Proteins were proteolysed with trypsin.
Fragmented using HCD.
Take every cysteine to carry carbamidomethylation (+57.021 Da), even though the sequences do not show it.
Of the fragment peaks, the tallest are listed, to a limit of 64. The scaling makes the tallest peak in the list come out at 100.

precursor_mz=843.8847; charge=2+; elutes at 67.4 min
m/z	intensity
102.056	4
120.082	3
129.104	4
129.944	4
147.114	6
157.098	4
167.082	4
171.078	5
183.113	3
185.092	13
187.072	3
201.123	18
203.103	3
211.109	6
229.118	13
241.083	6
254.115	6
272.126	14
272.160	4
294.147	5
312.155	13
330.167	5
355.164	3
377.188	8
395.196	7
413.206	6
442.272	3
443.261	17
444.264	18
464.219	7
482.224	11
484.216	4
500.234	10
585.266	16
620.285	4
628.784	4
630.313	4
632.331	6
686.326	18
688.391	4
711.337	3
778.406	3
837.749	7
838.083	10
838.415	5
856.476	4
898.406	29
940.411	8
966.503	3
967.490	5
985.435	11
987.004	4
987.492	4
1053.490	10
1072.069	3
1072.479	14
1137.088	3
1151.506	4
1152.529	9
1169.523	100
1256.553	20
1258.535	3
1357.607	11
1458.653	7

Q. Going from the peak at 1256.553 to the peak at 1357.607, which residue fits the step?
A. They sit 101.054 apart, and that matches threonine (T) (residue mass 101.048).

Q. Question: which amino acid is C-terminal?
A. It is arginine (R).

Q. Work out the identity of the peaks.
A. [(102.056, "a(1)"), (120.082, "F immonium"), (157.098, "int. SP-28"), (167.082, "int. SP-18"), (185.092, "int. SP"), (201.123, "a(2)"), (203.103, "int. TT"), (211.109, "b(2)-18"), (229.118, "b(2)"), (254.115, "int. SPS-18"), (272.126, "int. SPS"), (312.155, "b(3)-18"), (330.167, "b(3)"), (413.206, "b(4)-18"), (484.216, "y(8)-18^2+"), (500.234, "b(5)-18"), (585.266, "y(10)^2+"), (628.784, "y(11)^2+"), (686.326, "y(5)"), (898.406, "y(7)"), (985.435, "y(8)"), (1072.479, "y(9)"), (1151.506, "y(10)-18"), (1169.523, "y(10)"), (1256.553, "y(11)"), (1357.607, "y(12)"), (1458.653, "y(13)")]

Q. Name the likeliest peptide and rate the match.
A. EVTTSPSSPDSFNYR
Assignment confidence: 99%

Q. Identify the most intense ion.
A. For m/z 1169.523, the assignment is y(10): the last 10 residues (PSSPDSFNYR), charge 1+.